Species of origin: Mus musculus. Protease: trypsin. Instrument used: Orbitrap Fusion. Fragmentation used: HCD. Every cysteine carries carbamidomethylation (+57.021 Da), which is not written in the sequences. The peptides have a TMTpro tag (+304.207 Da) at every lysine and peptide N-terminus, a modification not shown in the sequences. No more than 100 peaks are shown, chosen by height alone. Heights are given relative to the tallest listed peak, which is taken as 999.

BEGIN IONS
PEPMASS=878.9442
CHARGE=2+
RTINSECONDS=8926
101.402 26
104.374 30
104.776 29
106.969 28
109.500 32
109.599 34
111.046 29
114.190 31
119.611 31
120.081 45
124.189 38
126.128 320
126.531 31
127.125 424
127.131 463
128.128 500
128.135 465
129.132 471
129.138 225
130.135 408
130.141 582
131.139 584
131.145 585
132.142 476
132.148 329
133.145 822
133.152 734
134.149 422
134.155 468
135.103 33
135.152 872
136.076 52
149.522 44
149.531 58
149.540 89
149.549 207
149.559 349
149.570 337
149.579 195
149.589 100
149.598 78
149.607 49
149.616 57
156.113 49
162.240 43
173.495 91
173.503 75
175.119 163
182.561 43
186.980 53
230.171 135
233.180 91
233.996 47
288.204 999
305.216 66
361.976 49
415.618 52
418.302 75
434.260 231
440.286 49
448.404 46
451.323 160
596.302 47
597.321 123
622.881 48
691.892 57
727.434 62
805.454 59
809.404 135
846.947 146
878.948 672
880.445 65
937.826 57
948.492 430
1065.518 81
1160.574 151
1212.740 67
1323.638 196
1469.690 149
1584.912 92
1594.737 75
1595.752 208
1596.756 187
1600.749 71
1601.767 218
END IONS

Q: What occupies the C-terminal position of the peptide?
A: Arginine (R)

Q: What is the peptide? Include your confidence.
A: EYPDAQGFAADIR, probability 0.99

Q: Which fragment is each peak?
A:
| m/z | ion |
|---|---|
| 175.119 | y1 |
| 288.204 | y2 |
| 948.492 | y9 |
| 1160.574 | y11 |
| 1323.638 | y12 |
| 434.260 | b1 |
| 597.321 | b2 |
| 809.404 | b4 |
| 1065.518 | b7 |
| 1469.690 | b11 |
| 878.948 | parent 2+ |
| 120.081 | imm. F |
| 136.076 | imm. Y |
| 305.216 | tag ion |
| 126.128 | tag reporter |
| 127.125 | tag reporter |
| 127.131 | tag reporter |
| 128.128 | tag reporter |
| 128.135 | tag reporter |
| 129.132 | tag reporter |
| 129.138 | tag reporter |
| 130.135 | tag reporter |
| 130.141 | tag reporter |
| 131.139 | tag reporter |
| 131.145 | tag reporter |
| 132.142 | tag reporter |
| 132.148 | tag reporter |
| 133.145 | tag reporter |
| 133.152 | tag reporter |
| 134.149 | tag reporter |
| 134.155 | tag reporter |
| 135.152 | tag reporter |

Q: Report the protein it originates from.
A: Bromodomain-containing protein 3 (Brd3, Q8K2F0), residues 368 to 380.

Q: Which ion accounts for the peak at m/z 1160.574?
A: m/z 1160.574 is assigned as y11, that is, the last 11 residues (PDAQGFAADIR), charge 1+.

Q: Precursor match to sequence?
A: The calculated m/z comes out at 878.9449, for an error of -0.8 ppm.

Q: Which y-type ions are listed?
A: y1, y2, y9, y11 and y12.